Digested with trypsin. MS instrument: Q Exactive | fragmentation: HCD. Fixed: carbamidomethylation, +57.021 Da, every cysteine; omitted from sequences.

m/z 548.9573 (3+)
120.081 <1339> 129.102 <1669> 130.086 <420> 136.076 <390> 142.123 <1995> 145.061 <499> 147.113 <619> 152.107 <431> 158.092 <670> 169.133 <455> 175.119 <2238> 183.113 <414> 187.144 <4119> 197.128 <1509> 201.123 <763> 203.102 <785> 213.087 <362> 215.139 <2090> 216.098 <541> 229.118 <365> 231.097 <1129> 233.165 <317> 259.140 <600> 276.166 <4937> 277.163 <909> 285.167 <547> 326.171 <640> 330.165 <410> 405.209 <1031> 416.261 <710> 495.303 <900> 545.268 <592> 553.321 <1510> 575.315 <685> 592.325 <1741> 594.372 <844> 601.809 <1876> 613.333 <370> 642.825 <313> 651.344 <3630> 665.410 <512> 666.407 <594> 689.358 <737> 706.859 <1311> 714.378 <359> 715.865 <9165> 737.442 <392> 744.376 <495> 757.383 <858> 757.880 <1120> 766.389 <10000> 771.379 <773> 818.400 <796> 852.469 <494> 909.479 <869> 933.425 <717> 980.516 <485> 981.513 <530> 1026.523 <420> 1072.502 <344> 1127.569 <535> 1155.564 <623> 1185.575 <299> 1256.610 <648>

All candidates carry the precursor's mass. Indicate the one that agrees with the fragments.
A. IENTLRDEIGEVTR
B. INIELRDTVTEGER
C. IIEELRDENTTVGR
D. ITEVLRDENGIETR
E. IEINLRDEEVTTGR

D - ITEVLRDENGIETR. Matched b and y ions stand at 3 for A, 2 for B, 2 for C, 14 for D and 2 for E.

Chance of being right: 0.99
Assignments: y1+ (175.119), y2+ (276.166), y3+ (405.209), y5+ (575.315), y6+ (689.358), y7+ (818.400), y8+ (933.425), y9++ (545.268), y10++ (601.809), y11++ (651.344), y12++ (715.865), y13++ (766.389), b2+ (215.139), b10+ (1127.569), y1-NH3+ (158.092), y2-NH3+ (259.140), y9-NH3+ (1072.502), y10-NH3+ (1185.575), y11-NH3++ (642.825), y12-H2O++ (706.859), y13-H2O++ (757.383), y13-NH3++ (757.880), b2-H2O+ (197.128), b3-H2O+ (326.171), a2+ (187.144), int. EV-CO (201.123), int. TE-CO (203.102), int. TE-H2O (213.087), int. EV (229.118), int. TE (231.097), int. TEV (330.165)
Probable co-eluting peptide: RQPLVAEDAIHQIR (3+), giving b2+ (285.167), y3+ (416.261), b4+ (495.303), y4+ (553.321), b5+ (594.372), b6+ (665.410), y5+ (666.407), y6+ (737.442), y7+ (852.469), b8+ (909.479), b9+ (980.516), y8+ (981.513)